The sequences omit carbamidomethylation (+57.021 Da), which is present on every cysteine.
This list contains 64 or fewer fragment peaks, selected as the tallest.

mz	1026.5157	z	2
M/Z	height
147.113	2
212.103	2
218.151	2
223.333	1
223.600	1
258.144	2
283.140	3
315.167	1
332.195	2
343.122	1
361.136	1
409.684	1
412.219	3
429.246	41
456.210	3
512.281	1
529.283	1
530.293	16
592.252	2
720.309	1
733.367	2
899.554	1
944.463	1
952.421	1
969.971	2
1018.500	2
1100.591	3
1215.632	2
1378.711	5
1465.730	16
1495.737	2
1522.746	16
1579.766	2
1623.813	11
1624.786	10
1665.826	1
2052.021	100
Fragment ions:
mz,ion
147.113,y1
212.103,internal PN
218.151,y2
258.144,b3
283.140,internal PNA
315.167,y3-NH3
332.195,y3
361.136,internal GSES
412.219,y4-NH3
429.246,y4
456.210,b5-H2O
512.281,y5-H2O
530.293,y5
733.367,y13^2+
944.463,b18-H2O^2+
952.421,b9
969.971,y18^2+
1100.591,y10
1215.632,y11
1378.711,y12
1465.730,y13
1522.746,b14
1623.813,b15
1665.826,y15
2052.021,p
Peptide call: IGSESLSYDSDRLVTPNAK
Estimated confidence: very strong
Modifications: none
Molecular formula: C87H142N24O33
Share of listed intensity explained: 91%
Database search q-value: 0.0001
Protein: DNA topoisomerase (ATP-hydrolyzing) (top6A, A0A060HVM6)
Residues: 264-282
Order taken from the database: G2-S3, S5-L6, S10-V14

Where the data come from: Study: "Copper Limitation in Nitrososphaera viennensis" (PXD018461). Material from Nitrososphaera viennensis EN76 was analysed. Sample conditions: strain: EN76; material: cells; treatment: copper limitation (TETA chelator); time: 13 days; extract: TRIzol protein extract. Enzymatic digestion was performed using trypsin. Which instrument? Q Exactive Plus. Multiply charged fragments may be listed at their singly charged m/z, since the data were charge-deconvoluted.